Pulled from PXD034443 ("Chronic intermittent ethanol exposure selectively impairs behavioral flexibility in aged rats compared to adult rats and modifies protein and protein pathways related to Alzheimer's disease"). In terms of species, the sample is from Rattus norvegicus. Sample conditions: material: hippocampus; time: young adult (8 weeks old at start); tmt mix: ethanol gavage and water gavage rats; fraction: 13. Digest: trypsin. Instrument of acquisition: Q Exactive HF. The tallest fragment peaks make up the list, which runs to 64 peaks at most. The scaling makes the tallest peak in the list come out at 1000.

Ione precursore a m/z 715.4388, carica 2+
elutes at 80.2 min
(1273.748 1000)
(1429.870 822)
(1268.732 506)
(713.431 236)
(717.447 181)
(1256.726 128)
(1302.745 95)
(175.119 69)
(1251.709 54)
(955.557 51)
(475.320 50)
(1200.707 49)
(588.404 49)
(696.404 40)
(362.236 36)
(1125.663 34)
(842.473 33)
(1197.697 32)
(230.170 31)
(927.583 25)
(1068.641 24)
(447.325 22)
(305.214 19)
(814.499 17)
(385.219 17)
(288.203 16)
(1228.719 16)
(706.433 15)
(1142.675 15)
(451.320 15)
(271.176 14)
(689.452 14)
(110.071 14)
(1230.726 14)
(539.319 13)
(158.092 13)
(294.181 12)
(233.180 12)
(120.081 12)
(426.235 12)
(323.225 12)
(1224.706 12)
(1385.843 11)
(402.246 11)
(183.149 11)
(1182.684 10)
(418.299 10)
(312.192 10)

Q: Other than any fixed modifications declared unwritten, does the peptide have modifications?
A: Yes, record a TMTpro tag on the N-terminus.

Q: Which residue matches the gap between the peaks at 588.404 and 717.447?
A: The residue mass of glutamate (E) is 129.043, which matches the gap of 129.043.

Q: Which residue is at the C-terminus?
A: Arginine, symbol R.

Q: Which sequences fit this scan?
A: (+304.21)-GILEPLTNLR
Certainty: 99%
Other candidates: none in contention

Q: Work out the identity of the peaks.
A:
m/z 158.092: y1-NH3
m/z 175.119: y1
m/z 271.176: y2-NH3
m/z 288.203: y2
m/z 294.181: int(PLT-H2O)
m/z 305.214: intact tag
m/z 312.192: int(PLT)
m/z 362.236: b1
m/z 385.219: y3-NH3
m/z 402.246: y3
m/z 426.235: int(PLTN)
m/z 447.325: a2
m/z 475.320: b2
m/z 539.319: int(PLTNL)
m/z 588.404: b3
m/z 689.452: a4
m/z 696.404: y6-NH3
m/z 706.433: prec-H2O²⁺
m/z 713.431: y6
m/z 717.447: b4
m/z 814.499: b5
m/z 842.473: y7
m/z 927.583: b6
m/z 955.557: y8
m/z 1068.641: y9
m/z 1142.675: b8
m/z 1429.870: prec

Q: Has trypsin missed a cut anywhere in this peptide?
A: There are none.

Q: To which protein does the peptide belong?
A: Protein TANC1 (Tanc1, Q6F6B3), residues 558 to 567.

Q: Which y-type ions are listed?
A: y1, y2, y3, y6, y7, y8 and y9.

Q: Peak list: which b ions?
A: b1, b2, b3, b4, b5, b6 and b8.